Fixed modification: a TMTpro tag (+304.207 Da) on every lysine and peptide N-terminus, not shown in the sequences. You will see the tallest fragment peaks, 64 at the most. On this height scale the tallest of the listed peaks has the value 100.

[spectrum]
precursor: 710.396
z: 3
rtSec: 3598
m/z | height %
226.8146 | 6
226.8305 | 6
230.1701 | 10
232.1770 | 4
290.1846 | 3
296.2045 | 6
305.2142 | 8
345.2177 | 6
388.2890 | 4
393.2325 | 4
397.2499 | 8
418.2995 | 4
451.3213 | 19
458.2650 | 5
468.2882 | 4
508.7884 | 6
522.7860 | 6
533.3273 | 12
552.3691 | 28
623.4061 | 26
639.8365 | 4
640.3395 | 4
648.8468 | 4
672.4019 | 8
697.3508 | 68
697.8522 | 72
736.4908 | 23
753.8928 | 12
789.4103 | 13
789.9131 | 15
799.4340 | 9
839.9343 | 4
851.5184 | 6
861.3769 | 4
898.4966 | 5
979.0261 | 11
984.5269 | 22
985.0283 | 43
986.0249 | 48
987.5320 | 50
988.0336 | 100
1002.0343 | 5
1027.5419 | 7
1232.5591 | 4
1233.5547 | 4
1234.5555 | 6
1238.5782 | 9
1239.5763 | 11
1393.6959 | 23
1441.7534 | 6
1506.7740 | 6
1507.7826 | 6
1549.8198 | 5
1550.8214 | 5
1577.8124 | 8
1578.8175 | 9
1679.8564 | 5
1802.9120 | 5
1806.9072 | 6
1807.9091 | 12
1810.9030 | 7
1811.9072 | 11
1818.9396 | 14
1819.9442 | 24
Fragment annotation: y1 +K = 451.3213; y2 +T = 552.3691; y3 +A = 623.4061; y4 +I = 736.4908; y5 +D = 851.5184; b1 +I = 418.2995; b2 +D = 533.3273; b3++ +R = 345.2177; b5++ +PE = 458.2650; b6++ +E = 522.7860; b8++ +YA = 639.8365; b9 +D = 1393.6959; b9++ = 697.3508; b10 +I = 1506.7740; b10++ = 753.8928; b11 +A = 1577.8124; b11++ = 789.4103; b12++ +T = 839.9343; b3-NH3 = 672.4019; b5-NH3 = 898.4966; b6-NH3 = 1027.5419; a11 = 1549.8198; whole tag = 305.2142; b8++ 13C = 640.3395; b9++ 13C = 697.8522; b11++ 13C = 789.9131; b10 13C = 1507.7826; a11 13C = 1550.8214; b11 13C = 1578.8175
Candidate sequences:
- IDRPEEYADIATK (99%)
Modified residues: only the fixed ones
Chemical formula: C82[13C]14H155N19[15N]4O30
Calculated mass: 2128.1661 Da
Cleavages seen: 10 of 12
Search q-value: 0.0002

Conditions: For digestion, trypsin was used. The experiment used Orbitrap Fusion Lumos as its mass spectrometer.